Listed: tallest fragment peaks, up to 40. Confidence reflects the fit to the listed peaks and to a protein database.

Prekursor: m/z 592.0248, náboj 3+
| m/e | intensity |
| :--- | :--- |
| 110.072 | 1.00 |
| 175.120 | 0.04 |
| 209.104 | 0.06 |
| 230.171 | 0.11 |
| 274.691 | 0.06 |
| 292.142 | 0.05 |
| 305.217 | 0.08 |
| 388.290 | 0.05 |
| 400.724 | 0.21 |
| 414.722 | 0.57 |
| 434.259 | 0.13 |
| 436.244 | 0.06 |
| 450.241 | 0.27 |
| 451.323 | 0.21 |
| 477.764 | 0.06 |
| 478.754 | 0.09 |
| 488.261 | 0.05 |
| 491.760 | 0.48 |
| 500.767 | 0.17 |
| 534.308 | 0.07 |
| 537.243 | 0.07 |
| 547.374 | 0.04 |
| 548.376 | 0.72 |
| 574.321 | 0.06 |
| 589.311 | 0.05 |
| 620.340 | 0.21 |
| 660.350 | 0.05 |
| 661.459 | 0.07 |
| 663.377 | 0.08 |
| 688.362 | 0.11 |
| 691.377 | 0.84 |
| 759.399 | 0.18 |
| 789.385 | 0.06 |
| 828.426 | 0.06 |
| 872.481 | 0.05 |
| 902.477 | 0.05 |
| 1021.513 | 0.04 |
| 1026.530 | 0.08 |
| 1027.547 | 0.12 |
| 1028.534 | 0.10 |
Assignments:
451.32: y1+
548.38: y2+
274.69: y2++
661.46: y3+
434.26: b1+
620.34: b2+
691.38: b3+
414.72: b4++
450.24: b5++
500.77: b6++
491.76: b6-H2O++
663.38: a3+
209.10: internal AH
110.07: imm. H
305.22: cleaved tag
Interpretation: [+304.2071]-EWAHATIIPK[+304.2071] (confidence 99%)
Modifications: a TMTpro tag on the N-terminus and a TMTpro tag on K10
Molecular formula: C71[13C]14H134N16[15N]4O20
Calculated monoisotopic mass: 1773.0434 Da
Intensity explained: 72%
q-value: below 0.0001
Taxon: Mus musculus
Measured neutral mass: 1773.053 Da
Order not fixed by the main ion series: none

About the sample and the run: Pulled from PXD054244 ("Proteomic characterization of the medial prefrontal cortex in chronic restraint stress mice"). Sampled organism(s): Mus musculus. Sample conditions: material: medial prefrontal cortex. Enzyme: trypsin. The data come from Orbitrap Fusion Lumos.